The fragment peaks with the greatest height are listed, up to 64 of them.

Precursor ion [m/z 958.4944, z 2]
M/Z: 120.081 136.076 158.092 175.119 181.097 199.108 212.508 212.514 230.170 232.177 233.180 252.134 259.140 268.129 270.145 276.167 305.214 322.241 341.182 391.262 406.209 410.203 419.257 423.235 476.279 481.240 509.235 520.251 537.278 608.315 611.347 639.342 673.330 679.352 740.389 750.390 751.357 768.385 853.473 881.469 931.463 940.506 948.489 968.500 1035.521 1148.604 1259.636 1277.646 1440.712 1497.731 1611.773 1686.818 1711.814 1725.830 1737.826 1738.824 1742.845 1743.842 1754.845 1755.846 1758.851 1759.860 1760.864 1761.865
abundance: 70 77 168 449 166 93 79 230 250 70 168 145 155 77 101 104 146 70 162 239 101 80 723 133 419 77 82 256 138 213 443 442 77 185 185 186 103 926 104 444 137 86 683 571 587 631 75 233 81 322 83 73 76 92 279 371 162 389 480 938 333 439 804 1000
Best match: (+304.21)-NGYELSPTAAANFTR [99%]
Modifications: a TMTpro tag on the N-terminus; Backbone bonds with an ion: 13 of 14; Protein's organism: Rattus norvegicus; Observed mass: 1914.974 Da; Residues whose order the peaks leave open: P7-T8
Identified fragments: F immonium at 120.081, Y immonium at 136.076, y1-NH3 at 158.092, y1 at 175.119, internal-PT-H2O at 181.097, internal-PT at 199.108, internal-PTA-H2O at 252.134, y2-NH3 at 259.140, internal-PTA at 270.145, y2 at 276.167, cleaved tag at 305.214, internal-PTAA at 341.182, a1 at 391.262, y3-NH3 at 406.209, b1 at 419.257, y3 at 423.235, b2 at 476.279, y4-NH3 at 520.251, y4 at 537.278, y5 at 608.315, a3 at 611.347, b3 at 639.342, y6 at 679.352, a4 at 740.389, y7 at 750.390, b4-NH3 at 751.357, b4 at 768.385, a5 at 853.473, b5 at 881.469, y9-NH3 at 931.463, a6 at 940.506, y9 at 948.489, b6 at 968.500, y10 at 1035.521, y11 at 1148.604, y12-H2O at 1259.636, y12 at 1277.646, y13 at 1440.712, y14 at 1497.731

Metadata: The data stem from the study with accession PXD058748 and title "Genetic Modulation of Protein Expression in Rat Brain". Sample source (organism): Rattus norvegicus. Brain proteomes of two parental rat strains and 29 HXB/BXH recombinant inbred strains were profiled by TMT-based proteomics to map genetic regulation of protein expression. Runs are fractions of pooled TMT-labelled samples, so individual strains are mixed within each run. The sample: material: whole brain. The digesting enzyme was trypsin. Acquisition details: instrument Orbitrap Fusion, fragmentation HCD.